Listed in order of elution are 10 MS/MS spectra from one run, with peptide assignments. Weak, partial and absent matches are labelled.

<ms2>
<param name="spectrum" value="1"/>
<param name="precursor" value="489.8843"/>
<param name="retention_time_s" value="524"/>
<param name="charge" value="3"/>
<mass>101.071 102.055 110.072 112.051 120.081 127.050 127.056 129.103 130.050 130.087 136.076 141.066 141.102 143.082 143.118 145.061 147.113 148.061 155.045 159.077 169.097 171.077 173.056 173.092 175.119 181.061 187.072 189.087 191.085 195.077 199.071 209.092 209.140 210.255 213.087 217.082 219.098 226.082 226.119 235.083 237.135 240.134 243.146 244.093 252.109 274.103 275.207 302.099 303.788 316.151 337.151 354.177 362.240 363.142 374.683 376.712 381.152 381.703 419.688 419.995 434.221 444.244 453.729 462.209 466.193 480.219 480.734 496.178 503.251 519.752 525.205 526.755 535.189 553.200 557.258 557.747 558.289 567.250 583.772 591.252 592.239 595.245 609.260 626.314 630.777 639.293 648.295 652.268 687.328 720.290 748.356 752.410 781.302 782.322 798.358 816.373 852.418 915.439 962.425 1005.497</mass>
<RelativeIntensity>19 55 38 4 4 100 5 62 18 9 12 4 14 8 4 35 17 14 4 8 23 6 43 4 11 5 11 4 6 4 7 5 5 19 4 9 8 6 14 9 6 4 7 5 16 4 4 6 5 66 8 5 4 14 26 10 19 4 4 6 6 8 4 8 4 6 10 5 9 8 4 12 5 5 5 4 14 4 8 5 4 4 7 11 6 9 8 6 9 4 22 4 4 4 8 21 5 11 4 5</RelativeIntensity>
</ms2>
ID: GDENHVEENKPAE, firm
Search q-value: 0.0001; Cleavage: one end was not made by the enzyme
Marked peaks:
m/z 148.061: y(1)
m/z 219.098: y(2)
m/z 316.151: y(3)
m/z 444.244: y(4)
m/z 558.289: y(5)
m/z 687.328: y(6)
m/z 816.373: y(7)
m/z 915.439: y(8)
m/z 526.755: y(9)²⁺
m/z 583.772: y(10)²⁺
m/z 648.295: y(11)²⁺
m/z 173.056: b(2)
m/z 302.099: b(3)
m/z 553.200: b(5)
m/z 652.268: b(6)
m/z 781.302: b(7)
m/z 130.050: y(1)-H2O
m/z 798.358: y(7)-H2O
m/z 639.293: y(11)-H2O²⁺
m/z 155.045: b(2)-H2O
m/z 535.189: b(5)-H2O
m/z 145.061: a(2)
m/z 274.103: a(3)
m/z 525.205: a(5)
m/z 363.142: int ENH-H2O
m/z 381.152: int ENH
m/z 480.219: int ENHV
m/z 496.178: int DENH
m/z 102.055: immonium E
m/z 110.072: immonium H

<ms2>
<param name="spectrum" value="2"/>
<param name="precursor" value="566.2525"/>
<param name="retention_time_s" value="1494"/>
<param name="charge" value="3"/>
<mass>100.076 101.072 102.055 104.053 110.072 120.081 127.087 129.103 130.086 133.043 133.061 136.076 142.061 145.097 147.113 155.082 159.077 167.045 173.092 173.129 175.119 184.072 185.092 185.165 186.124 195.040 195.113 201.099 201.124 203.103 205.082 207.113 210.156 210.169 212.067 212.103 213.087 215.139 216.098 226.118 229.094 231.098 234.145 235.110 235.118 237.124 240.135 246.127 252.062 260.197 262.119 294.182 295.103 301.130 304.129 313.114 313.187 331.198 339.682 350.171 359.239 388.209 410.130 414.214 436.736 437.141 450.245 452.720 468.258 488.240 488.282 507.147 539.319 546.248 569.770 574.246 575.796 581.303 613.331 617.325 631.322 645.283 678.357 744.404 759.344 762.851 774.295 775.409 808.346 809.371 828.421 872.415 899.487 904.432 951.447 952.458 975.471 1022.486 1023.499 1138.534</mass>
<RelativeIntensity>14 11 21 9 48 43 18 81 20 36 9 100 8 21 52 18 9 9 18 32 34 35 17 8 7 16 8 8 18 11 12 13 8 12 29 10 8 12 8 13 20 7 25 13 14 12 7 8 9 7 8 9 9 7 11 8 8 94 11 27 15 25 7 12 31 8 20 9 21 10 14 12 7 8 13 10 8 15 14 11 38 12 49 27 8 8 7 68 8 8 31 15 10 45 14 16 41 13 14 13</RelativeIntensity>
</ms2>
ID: NNGDGTYAC(pam)VYHPSK, fair
Marked peaks:
m/z 147.113: y(1)
m/z 234.145: y(2)
m/z 331.198: y(3)
m/z 468.258: y(4)
m/z 631.322: y(5)
m/z 904.432: y(7)
m/z 452.720: y(7)²⁺
m/z 975.471: y(8)
m/z 488.240: y(8)²⁺
m/z 1138.534: y(9)
m/z 569.770: y(9)²⁺
m/z 229.094: b(2)
m/z 129.103: y(1)-H2O
m/z 130.086: y(1)-NH3
m/z 313.187: y(3)-H2O
m/z 450.245: y(4)-H2O
m/z 226.118: y(4)-NH3²⁺
m/z 212.067: b(2)-NH3
m/z 201.099: a(2)
m/z 574.246: int C(pam)VYH
m/z 110.072: immonium H
m/z 136.076: immonium Y

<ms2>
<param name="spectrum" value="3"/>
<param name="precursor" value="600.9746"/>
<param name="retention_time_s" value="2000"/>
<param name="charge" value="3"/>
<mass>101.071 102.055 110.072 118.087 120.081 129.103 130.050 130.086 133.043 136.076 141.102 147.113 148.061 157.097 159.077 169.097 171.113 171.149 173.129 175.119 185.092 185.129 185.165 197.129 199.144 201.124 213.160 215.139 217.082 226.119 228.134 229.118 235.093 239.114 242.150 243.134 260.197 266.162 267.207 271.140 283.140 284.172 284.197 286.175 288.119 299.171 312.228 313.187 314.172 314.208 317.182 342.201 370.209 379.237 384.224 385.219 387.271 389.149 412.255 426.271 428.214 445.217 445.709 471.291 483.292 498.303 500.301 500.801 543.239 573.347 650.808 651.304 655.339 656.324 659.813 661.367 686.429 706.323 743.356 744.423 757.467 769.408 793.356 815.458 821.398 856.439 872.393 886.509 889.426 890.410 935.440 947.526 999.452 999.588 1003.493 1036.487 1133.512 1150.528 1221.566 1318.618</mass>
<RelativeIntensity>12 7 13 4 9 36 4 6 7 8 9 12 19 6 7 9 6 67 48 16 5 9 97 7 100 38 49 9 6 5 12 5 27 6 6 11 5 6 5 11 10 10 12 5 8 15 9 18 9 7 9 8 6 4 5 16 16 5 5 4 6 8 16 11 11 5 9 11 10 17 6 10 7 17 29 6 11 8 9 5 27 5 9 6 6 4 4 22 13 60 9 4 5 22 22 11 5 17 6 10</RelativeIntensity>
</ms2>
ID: LVVGNPANTNC(cam)YITHK, firm
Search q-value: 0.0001; Cleavage: one end was not made by the enzyme
Marked peaks:
m/z 147.113: y(1)
m/z 284.172: y(2)
m/z 385.219: y(3)
m/z 498.303: y(4)
m/z 661.367: y(5)
m/z 821.398: y(6)
m/z 935.440: y(7)
m/z 1036.487: y(8)
m/z 1150.528: y(9)
m/z 1221.566: y(10)
m/z 1318.618: y(11)
m/z 659.813: y(11)²⁺
m/z 213.160: b(2)
m/z 312.228: b(3)
m/z 483.292: b(5)
m/z 129.103: y(1)-H2O
m/z 130.086: y(1)-NH3
m/z 266.162: y(2)-H2O
m/z 1133.512: y(9)-NH3
m/z 650.808: y(11)-H2O²⁺
m/z 651.304: y(11)-NH3²⁺
m/z 185.165: a(2)
m/z 271.140: int VGN
m/z 283.140: int NPA
m/z 370.209: int VVGN
m/z 110.072: immonium H
m/z 133.043: immonium C(cam)
m/z 136.076: immonium Y

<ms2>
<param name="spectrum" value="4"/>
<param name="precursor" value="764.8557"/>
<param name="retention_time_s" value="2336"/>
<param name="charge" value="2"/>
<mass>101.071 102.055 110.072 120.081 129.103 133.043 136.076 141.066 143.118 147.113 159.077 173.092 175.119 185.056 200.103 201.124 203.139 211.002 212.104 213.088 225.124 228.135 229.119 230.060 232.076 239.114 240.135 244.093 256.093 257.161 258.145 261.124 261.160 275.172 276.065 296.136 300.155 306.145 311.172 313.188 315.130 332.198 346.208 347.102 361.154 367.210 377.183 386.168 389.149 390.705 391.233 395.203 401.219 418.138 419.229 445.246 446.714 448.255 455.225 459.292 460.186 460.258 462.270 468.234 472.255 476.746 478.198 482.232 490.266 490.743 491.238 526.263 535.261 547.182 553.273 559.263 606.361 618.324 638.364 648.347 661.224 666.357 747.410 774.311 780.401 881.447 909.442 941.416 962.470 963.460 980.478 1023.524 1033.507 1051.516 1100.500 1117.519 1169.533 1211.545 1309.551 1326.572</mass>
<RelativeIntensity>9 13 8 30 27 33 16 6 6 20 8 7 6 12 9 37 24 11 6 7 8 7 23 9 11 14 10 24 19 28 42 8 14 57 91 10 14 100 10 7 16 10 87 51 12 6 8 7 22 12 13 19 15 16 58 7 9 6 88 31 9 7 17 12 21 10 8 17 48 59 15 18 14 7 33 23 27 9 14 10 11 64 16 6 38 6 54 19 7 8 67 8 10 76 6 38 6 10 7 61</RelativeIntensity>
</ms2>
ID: THGVSAINEAAC(cam)DIA, firm
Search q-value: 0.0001; Cleavage: one end was not made by the enzyme
Marked peaks:
m/z 203.139: y(2)
m/z 478.198: y(4)
m/z 239.114: b(2)
m/z 296.136: b(3)
m/z 395.203: b(4)
m/z 482.232: b(5)
m/z 553.273: b(6)
m/z 666.357: b(7)
m/z 780.401: b(8)
m/z 390.705: b(8)²⁺
m/z 909.442: b(9)
m/z 455.225: b(9)²⁺
m/z 980.478: b(10)
m/z 490.743: b(10)²⁺
m/z 1051.516: b(11)
m/z 526.263: b(11)²⁺
m/z 1211.545: b(12)
m/z 1326.572: b(13)
m/z 300.155: y(3)-H2O
m/z 460.186: y(4)-H2O
m/z 535.261: b(6)-H2O
m/z 648.347: b(7)-H2O
m/z 446.714: b(9)-NH3²⁺
m/z 962.470: b(10)-H2O
m/z 963.460: b(10)-NH3
m/z 1033.507: b(11)-H2O
m/z 1309.551: b(13)-NH3
m/z 367.210: a(4)
m/z 638.364: a(7)
m/z 881.447: a(9)
m/z 1023.524: a(11)
m/z 240.135: int VSA-H2O
m/z 258.145: int VSA
m/z 315.130: int NEA
m/z 347.102: int AC(cam)D
m/z 386.168: int NEAA
m/z 389.149: int C(cam)DI
m/z 418.138: int AAC(cam)D
m/z 102.055: immonium E
m/z 110.072: immonium H
m/z 133.043: immonium C(cam)

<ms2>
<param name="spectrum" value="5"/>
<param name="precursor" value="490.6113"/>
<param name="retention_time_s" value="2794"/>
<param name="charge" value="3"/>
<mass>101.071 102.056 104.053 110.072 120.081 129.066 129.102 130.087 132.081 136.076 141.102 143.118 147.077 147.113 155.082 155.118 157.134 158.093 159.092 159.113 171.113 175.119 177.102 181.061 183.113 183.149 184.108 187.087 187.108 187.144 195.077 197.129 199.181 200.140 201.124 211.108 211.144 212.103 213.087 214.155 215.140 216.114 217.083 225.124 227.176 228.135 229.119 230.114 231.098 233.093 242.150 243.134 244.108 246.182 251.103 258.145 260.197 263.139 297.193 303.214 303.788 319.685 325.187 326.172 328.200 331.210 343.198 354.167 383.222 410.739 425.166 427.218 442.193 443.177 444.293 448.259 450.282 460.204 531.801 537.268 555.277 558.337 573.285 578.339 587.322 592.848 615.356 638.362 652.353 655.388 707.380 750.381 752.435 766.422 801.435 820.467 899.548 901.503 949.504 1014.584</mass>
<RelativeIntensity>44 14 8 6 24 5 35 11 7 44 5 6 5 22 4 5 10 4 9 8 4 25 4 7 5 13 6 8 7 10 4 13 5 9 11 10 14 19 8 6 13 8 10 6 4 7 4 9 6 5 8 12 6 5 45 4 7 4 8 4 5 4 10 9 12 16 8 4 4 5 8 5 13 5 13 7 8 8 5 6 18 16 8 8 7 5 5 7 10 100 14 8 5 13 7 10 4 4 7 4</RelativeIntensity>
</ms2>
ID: QTETLLQPNIGVR via the M+1 peak, firm
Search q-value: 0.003
Marked peaks:
m/z 175.119: y(1)
m/z 331.210: y(3)
m/z 444.293: y(4)
m/z 558.337: y(5)
m/z 655.388: y(6)
m/z 328.200: y(6)²⁺
m/z 230.114: b(2)
m/z 460.204: b(4)
m/z 573.285: b(5)
m/z 158.093: y(1)-NH3
m/z 638.362: y(6)-NH3
m/z 319.685: y(6)-NH3²⁺
m/z 766.422: y(7)-NH3
m/z 212.103: b(2)-H2O
m/z 213.087: b(2)-NH3
m/z 442.193: b(4)-H2O
m/z 443.177: b(4)-NH3
m/z 555.277: b(5)-H2O
m/z 101.071: a(1)
m/z 325.187: int PNI
m/z 102.056: immonium E

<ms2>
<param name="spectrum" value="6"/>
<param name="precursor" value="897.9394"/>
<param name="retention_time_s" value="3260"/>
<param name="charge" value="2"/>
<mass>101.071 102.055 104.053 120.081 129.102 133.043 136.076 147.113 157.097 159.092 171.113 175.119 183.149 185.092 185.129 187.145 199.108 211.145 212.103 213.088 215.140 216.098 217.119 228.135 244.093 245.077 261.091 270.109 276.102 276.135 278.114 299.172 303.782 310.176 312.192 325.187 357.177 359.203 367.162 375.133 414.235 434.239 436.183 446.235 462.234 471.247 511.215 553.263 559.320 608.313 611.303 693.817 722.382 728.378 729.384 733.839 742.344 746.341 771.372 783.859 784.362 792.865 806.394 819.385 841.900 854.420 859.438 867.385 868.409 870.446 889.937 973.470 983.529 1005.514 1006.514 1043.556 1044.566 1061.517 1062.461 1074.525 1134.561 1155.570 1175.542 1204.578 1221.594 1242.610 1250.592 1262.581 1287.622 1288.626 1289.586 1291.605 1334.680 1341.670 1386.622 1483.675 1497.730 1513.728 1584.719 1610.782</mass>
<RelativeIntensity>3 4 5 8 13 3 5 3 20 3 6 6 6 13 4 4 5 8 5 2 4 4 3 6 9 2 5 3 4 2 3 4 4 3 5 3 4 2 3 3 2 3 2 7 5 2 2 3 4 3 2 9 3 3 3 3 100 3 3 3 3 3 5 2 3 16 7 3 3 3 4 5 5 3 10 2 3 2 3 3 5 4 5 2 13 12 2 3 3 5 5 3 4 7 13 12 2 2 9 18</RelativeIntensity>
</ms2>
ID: SPPGDVSGDLVYVNYGR, firm
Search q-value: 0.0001; Cleavage: one end was not made by the enzyme
Marked peaks:
m/z 175.119: y(1)
m/z 608.313: y(5)
m/z 771.372: y(6)
m/z 870.446: y(7)
m/z 983.529: y(8)
m/z 1155.570: y(10)
m/z 1242.610: y(11)
m/z 1341.670: y(12)
m/z 1513.728: y(14)
m/z 1610.782: y(15)
m/z 854.420: y(16)²⁺
m/z 185.092: b(2)
m/z 553.263: b(6)
m/z 436.183: b(5)-H2O
m/z 157.097: a(2)
m/z 270.109: int PGD
m/z 367.162: int PPGD
m/z 136.076: immonium Y

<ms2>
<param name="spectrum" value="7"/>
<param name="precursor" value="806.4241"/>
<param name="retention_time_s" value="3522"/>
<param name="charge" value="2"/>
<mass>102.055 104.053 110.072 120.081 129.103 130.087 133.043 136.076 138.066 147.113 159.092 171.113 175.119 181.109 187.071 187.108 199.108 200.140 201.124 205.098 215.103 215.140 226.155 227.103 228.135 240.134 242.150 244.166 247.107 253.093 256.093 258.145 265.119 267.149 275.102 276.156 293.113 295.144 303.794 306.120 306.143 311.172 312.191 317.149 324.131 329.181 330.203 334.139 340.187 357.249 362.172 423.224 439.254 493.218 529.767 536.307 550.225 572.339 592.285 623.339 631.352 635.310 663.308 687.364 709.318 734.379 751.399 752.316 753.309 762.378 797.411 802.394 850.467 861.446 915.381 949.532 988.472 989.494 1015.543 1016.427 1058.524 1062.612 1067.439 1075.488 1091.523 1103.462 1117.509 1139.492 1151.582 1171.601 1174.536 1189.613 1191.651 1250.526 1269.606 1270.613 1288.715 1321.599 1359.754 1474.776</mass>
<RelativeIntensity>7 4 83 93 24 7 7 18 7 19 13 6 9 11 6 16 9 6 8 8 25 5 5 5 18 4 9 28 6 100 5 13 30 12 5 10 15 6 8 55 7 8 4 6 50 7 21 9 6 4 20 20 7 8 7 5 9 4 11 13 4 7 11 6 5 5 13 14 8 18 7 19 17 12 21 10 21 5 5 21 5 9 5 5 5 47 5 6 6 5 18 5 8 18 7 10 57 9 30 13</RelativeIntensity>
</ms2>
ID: HDAPEIVVQSLFEK, firm
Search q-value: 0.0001; Cleavage: one end was not made by the enzyme
Marked peaks:
m/z 147.113: y(1)
m/z 276.156: y(2)
m/z 423.224: y(3)
m/z 536.307: y(4)
m/z 623.339: y(5)
m/z 751.399: y(6)
m/z 850.467: y(7)
m/z 949.532: y(8)
m/z 1062.612: y(9)
m/z 1191.651: y(10)
m/z 1288.715: y(11)
m/z 1359.754: y(12)
m/z 1474.776: y(13)
m/z 253.093: b(2)
m/z 324.131: b(3)
m/z 550.225: b(5)
m/z 663.308: b(6)
m/z 762.378: b(7)
m/z 861.446: b(8)
m/z 1189.613: b(11)
m/z 129.103: y(1)-H2O
m/z 130.087: y(1)-NH3
m/z 258.145: y(2)-H2O
m/z 734.379: y(6)-NH3
m/z 306.120: b(3)-H2O
m/z 1058.524: b(10)-H2O
m/z 529.767: b(10)-H2O²⁺
m/z 1171.601: b(11)-H2O
m/z 635.310: a(6)
m/z 797.411: precursor-H2O²⁺
m/z 187.071: int DA
m/z 199.108: int PE-CO
m/z 200.140: int VQ-CO
m/z 201.124: int SL
m/z 227.103: int PE
m/z 228.135: int VQ
m/z 311.172: int QSL-H2O
m/z 329.181: int QSL
m/z 340.187: int PEI
m/z 439.254: int PEIV
m/z 102.055: immonium E
m/z 110.072: immonium H
m/z 120.081: immonium F

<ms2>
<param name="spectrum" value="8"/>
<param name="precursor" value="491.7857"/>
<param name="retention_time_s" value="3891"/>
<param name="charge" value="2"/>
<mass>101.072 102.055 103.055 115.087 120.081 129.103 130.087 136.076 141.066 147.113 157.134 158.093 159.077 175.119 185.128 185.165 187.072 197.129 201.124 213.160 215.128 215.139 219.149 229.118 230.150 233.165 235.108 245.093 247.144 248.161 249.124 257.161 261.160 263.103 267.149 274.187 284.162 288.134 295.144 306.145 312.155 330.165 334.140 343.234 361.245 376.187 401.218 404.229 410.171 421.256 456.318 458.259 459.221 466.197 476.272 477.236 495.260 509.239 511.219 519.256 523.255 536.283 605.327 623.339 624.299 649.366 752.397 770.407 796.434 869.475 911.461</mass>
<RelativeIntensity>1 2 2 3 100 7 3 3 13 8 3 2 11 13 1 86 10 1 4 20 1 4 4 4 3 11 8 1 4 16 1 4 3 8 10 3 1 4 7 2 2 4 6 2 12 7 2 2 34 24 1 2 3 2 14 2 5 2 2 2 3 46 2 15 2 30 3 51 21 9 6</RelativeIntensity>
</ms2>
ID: LVFFDLTK, firm
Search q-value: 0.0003; Cleavage: one end was not made by the enzyme
Marked peaks:
m/z 147.113: y(1)
m/z 248.161: y(2)
m/z 361.245: y(3)
m/z 476.272: y(4)
m/z 623.339: y(5)
m/z 770.407: y(6)
m/z 869.475: y(7)
m/z 213.160: b(2)
m/z 129.103: y(1)-H2O
m/z 130.087: y(1)-NH3
m/z 230.150: y(2)-H2O
m/z 343.234: y(3)-H2O
m/z 458.259: y(4)-H2O
m/z 605.327: y(5)-H2O
m/z 752.397: y(6)-H2O
m/z 185.165: a(2)
m/z 197.129: int LT-H2O
m/z 201.124: int DL-CO
m/z 215.139: int LT
m/z 219.149: int VF-CO
m/z 229.118: int DL
m/z 235.108: int FD-CO
m/z 247.144: int VF
m/z 263.103: int FD
m/z 267.149: int FF-CO
m/z 295.144: int FF
m/z 312.155: int DLT-H2O
m/z 330.165: int DLT
m/z 376.187: int FDL
m/z 410.171: int FFD
m/z 477.236: int FDLT
m/z 509.239: int VFFD
m/z 523.255: int FFDL
m/z 120.081: immonium F

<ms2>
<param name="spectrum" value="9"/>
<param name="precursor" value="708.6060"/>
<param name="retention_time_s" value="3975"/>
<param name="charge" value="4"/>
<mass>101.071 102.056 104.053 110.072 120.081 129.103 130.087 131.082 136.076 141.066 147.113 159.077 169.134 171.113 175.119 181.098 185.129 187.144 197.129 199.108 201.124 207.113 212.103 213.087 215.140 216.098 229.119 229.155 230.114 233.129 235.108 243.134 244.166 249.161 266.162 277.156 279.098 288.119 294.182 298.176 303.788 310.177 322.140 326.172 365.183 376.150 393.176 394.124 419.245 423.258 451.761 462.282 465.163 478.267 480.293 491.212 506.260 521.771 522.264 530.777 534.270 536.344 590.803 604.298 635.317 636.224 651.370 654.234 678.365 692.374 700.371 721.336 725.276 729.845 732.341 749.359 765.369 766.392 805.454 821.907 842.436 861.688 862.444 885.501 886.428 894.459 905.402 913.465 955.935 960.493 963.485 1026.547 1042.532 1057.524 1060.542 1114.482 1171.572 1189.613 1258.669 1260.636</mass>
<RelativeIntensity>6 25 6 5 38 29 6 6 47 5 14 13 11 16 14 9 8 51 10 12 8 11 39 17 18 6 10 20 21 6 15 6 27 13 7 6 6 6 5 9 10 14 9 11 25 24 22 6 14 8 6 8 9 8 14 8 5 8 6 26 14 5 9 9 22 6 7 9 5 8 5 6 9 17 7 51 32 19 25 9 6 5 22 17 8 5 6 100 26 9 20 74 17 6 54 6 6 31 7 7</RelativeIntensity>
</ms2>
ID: KHTLPDLPYDYDALEPTINTDIMR, firm
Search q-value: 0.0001; Cleavage: one end was not made by the enzyme
Marked peaks:
m/z 175.119: y(1)
m/z 419.245: y(3)
m/z 534.270: y(4)
m/z 635.317: y(5)
m/z 749.359: y(6)
m/z 862.444: y(7)
m/z 963.485: y(8)
m/z 1060.542: y(9)
m/z 530.777: y(9)²⁺
m/z 266.162: b(2)
m/z 480.293: b(4)
m/z 692.374: b(6)
m/z 805.454: b(7)
m/z 451.761: b(8)²⁺
m/z 590.803: b(10)²⁺
m/z 729.845: b(12)²⁺
m/z 765.369: b(13)²⁺
m/z 821.907: b(14)²⁺
m/z 886.428: b(15)²⁺
m/z 732.341: y(6)-NH3
m/z 1042.532: y(9)-H2O
m/z 521.771: y(9)-H2O²⁺
m/z 522.264: y(9)-NH3²⁺
m/z 1171.572: y(10)-H2O
m/z 462.282: b(4)-H2O
m/z 721.336: b(12)-NH3²⁺
m/z 326.172: int LPD
m/z 376.150: int PYD
m/z 394.124: int DYD
m/z 465.163: int DYDA
m/z 725.276: int PYDYDA
m/z 102.056: immonium E
m/z 104.053: immonium M
m/z 110.072: immonium H
m/z 136.076: immonium Y

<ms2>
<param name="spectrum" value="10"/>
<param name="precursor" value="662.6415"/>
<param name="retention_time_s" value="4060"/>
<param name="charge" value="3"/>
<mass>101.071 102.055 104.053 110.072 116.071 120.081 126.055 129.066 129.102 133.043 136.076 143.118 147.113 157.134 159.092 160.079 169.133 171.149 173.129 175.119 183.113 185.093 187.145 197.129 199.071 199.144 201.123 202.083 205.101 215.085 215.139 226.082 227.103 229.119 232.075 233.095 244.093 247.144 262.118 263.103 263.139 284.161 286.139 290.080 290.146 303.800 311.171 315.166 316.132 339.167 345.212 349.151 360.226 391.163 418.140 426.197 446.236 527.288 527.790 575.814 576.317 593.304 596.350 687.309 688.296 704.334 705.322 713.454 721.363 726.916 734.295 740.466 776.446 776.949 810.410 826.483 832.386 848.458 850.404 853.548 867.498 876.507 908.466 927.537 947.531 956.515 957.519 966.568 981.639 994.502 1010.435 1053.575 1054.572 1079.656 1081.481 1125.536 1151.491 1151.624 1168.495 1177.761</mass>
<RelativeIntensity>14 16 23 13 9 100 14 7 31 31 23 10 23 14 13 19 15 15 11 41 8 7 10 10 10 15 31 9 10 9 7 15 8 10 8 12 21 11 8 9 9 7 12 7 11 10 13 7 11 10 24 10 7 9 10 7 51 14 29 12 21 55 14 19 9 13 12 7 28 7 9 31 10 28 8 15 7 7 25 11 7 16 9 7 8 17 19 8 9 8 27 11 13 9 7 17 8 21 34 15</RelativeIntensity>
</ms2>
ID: ENISNFLSAC(cam)EQFGVDR, firm
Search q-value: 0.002; Cleavage: one end was not made by the enzyme
Marked peaks:
m/z 175.119: y(1)
m/z 290.146: y(2)
m/z 446.236: y(4)
m/z 593.304: y(5)
m/z 721.363: y(6)
m/z 850.404: y(7)
m/z 1010.435: y(8)
m/z 1081.481: y(9)
m/z 244.093: b(2)
m/z 705.322: b(6)
m/z 704.334: y(6)-NH3
m/z 226.082: b(2)-H2O
m/z 339.167: b(3)-H2O
m/z 426.197: b(4)-H2O
m/z 687.309: b(6)-H2O
m/z 688.296: b(6)-NH3
m/z 102.055: a(1)
m/z 315.166: int NIS
m/z 349.151: int SNF
m/z 418.140: int C(cam)EQ
m/z 101.071: immonium Q
m/z 120.081: immonium F
m/z 133.043: immonium C(cam)

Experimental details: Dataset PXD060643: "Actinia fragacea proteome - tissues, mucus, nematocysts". The analysed material came from Actinia fragacea. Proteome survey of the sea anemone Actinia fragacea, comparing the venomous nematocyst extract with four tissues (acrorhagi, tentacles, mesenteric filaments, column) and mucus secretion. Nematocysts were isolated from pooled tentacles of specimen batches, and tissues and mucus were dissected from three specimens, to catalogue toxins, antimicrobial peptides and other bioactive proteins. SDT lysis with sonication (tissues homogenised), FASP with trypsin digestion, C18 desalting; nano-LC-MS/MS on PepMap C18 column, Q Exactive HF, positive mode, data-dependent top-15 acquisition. Conditions of this sample: extract: SDT buffer protein extract, trypsin digest. Protease used: trypsin. Mass spectrometer: Q Exactive HF. Fragmentation method: HCD.